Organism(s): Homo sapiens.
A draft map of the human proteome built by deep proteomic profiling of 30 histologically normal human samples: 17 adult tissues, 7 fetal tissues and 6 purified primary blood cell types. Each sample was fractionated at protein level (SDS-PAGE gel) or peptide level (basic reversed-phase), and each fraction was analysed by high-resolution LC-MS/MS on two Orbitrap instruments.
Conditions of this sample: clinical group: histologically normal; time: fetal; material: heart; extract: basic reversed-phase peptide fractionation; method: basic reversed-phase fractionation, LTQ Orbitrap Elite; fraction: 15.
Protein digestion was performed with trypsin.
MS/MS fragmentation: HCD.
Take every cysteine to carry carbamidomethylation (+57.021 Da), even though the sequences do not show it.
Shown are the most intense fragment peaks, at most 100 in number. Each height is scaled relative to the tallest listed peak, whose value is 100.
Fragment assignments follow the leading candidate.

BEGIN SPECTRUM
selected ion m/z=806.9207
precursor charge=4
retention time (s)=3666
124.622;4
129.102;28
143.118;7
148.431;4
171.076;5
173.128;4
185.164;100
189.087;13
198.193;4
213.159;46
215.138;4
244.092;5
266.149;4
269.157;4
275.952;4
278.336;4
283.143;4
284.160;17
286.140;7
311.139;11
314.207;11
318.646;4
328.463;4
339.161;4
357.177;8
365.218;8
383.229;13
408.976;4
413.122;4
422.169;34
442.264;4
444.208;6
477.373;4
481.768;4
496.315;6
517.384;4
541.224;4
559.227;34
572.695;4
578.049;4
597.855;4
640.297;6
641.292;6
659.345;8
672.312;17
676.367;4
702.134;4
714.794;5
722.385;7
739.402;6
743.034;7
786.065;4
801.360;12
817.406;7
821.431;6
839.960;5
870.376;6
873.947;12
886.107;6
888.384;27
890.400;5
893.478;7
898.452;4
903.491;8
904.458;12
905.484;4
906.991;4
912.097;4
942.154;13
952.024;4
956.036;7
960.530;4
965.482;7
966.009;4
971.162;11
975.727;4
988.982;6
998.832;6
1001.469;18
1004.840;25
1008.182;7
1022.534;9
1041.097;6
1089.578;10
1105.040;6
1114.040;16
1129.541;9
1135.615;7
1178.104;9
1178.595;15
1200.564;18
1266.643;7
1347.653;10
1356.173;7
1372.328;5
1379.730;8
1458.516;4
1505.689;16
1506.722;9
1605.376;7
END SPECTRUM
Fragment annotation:
* 422.17 = y3 +CDK
* 559.23 = y4 +H
* 672.31 = y5 +L
* 801.36 = y6 +E
* 888.38 = y7 +S
* 1001.47 = y8 +L
* 1129.54 = y9 +Q
* 1200.56 = y10 +A
* 1347.65 = y11 +F
* 1505.69 = y13 +GT
* 817.41 = y14++ +K
* 873.95 = y15++ +L
* 988.98 = y17++ +DD
* 1114.04 = y19++ +HL
* 743.03 = y19+++
* 1178.10 = y20++ +K
* 1356.17 = y24++
* 904.46 = y24+++
* 942.15 = y25+++ +L
* 971.16 = y26+++ +S
* 1004.84 = y27+++ +T
* 213.16 = b2 +VL
* 314.21 = b3 +T
* 129.10 = y1-H2O
* 541.22 = y4-H2O
* 870.38 = y7-H2O
* 1105.04 = y19-H2O++
* 383.23 = b4-H2O
* 496.32 = b5-H2O
* 739.40 = b8-H2O
* 185.16 = a2
* 171.08 = int TS-H2O
* 189.09 = int TS
* 215.14 = int LT
* 244.09 = int GDA
* 286.14 = int LGD
* 357.18 = int LGDA
* 413.12 = int HCD
* 1178.60 = y20++ M+1
Suggested sequence: VLTSLGDAIKHLDDLKGTFAQLSELHCDK
Reliability: 99%
Mods: only the fixed ones
Theoretical neutral mass: 3223.6547 Da
Precursor error: -0.3 ppm
Taxon: Homo sapiens
Neutral mass: 3223.654 Da
Residues whose order the peaks leave open: V1-L2, G6-I9, H11-L12, G17-T18, C27-K29